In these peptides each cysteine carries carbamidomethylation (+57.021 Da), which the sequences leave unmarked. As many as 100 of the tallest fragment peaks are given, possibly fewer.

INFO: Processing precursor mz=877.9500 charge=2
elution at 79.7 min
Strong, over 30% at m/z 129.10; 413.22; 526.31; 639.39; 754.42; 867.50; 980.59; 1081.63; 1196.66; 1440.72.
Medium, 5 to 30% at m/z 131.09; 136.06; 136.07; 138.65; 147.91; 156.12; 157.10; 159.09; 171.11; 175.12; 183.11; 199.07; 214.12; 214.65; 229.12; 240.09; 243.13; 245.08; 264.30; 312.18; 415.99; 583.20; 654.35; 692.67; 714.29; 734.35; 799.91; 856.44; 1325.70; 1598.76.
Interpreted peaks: a1 = 129.10; b1 = 157.10; y1 = 175.12; b2 = 214.12; int. ID = 229.12; int. DE = 245.08; y2 = 312.18; y3 = 413.22; y4 = 526.31; y5 = 639.39; y11-H2O^2 = 654.35; y6 = 754.42; y14^2 = 799.91; y7 = 867.50; y8 = 980.59; y9 = 1081.63; y10 = 1196.66; y11 = 1325.70; y12 = 1440.72
Match: [Carbamyl]-LGTDEDTIIDIITHR [secure, 99%]
PTMs: carbamylation on the N-terminus | Molecular formula: C74H123N21O28 | Error: +0.5 ppm | Explained intensity: 74% | Source protein: Annexin A6 (ANXA6, P08133) | Location: 379-393

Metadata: The sample was prepared from Homo sapiens. Recorded for this sample: strain: HCA2-hTert; material: primary fibroblasts; genotype: wild type; treatment: heavy SILAC labeling (13C6 Arg, 13C6 Lys); time: 4 days of labeling; medium: SILAC MEM with 15% dialyzed FBS; setting: confluent quiescent culture; fraction: 3. Peptides were fragmented with HCD.